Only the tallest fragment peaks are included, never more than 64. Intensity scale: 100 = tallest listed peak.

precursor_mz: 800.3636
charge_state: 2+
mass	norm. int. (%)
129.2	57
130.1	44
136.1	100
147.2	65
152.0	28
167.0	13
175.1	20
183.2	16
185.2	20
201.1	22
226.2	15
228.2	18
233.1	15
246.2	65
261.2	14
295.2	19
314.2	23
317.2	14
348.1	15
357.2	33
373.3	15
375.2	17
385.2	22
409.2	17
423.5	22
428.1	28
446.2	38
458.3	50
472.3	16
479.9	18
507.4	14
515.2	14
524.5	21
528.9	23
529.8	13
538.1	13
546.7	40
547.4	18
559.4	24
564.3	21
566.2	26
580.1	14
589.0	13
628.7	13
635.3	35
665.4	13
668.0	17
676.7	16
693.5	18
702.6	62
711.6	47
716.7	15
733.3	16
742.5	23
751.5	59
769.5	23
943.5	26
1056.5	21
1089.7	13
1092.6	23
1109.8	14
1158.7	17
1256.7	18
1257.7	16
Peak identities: 147.2 = y1+, 167.0 = b2-H3PO4+, 228.2 = y2-H2O+, 246.2 = y2+, 295.2 = b3-H3PO4+, 357.2 = y3-H2O+, 375.2 = y3+, 385.2 = y7++, 446.2 = y4+, 472.3 = b8-H3PO4++, 528.9 = b9-H3PO4++, 546.7 = y9++, 559.4 = y5+, 564.3 = b10-H3PO4++, 566.2 = b5-H3PO4+, 668.0 = y12-H3PO4++, 733.3 = b6-H3PO4+, 751.5 = prec-H3PO4++, 769.5 = y7+, 943.5 = b8-H3PO4+, 1056.5 = b9-H3PO4+, 1092.6 = y9+, 1256.7 = b11-H3PO4+, 1257.7 = b11-H3PO4+ 13C
Peptide: S[Phospho]PQDRS[Phospho]PILAEVK
P(correct): 0.99
Calculated mass: 1598.7107 Da
Mass error: +1.2 ppm
Matched intensity: 41%
Bonds covered: 7 of 12
Observed mass: 1598.713 Da
Residues whose order the peaks leave open: S1-D4, R5-S6, P7-I8

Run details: organism=Mus musculus. The measurements were made on Orbitrap Fusion Lumos. MS2 resolution: low (0.5 m/z tolerance).